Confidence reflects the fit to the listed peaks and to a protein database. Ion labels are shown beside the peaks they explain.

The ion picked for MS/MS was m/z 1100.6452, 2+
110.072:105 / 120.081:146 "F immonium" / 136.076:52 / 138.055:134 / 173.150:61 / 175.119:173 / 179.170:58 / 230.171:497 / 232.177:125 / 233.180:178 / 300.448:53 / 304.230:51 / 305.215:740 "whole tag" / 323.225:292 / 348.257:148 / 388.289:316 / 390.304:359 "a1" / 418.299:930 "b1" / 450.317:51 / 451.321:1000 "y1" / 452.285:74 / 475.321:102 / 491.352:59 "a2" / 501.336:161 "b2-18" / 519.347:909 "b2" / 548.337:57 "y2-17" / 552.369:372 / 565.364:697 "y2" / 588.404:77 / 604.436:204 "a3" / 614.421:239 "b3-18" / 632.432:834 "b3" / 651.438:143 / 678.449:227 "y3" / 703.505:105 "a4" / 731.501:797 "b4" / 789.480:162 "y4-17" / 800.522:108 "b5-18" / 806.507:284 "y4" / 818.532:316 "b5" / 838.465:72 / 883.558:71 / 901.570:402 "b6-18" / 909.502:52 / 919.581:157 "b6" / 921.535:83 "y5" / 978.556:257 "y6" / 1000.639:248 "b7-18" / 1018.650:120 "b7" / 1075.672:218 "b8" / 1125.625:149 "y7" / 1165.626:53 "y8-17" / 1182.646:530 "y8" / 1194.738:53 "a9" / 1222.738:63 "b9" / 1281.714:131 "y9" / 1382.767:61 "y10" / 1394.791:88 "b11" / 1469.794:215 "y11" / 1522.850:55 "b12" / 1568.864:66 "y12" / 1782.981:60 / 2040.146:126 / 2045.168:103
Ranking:
1. [+304.2071]-LTIVSTVGFGDQINK[+304.2071] | 99%
PTMs: a TMTpro tag on the N-terminus and a TMTpro tag on K15 | Monoisotopic mass: 2199.2760 Da | Error: -0.1 ppm | Matched intensity: 76% | Bond coverage: 14 of 14 | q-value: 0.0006

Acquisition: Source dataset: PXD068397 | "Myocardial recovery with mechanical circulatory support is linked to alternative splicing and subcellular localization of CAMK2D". Species of origin: Homo sapiens. The study seeks molecular signatures of myocardial recovery (reverse remodeling) after left ventricular assist device support in heart failure. Paired pre- and post-LVAD myocardial samples from responders and non-responders, plus non-failing control hearts, were profiled by RNA-seq and TMT proteomics and phosphoproteomics, with follow-up in rodent cardiomyocytes and engineered heart tissues. Cleaved with trypsin. Data acquired on Q Exactive HF-X. Charge deconvolution was applied to those fragments whose charge was readable.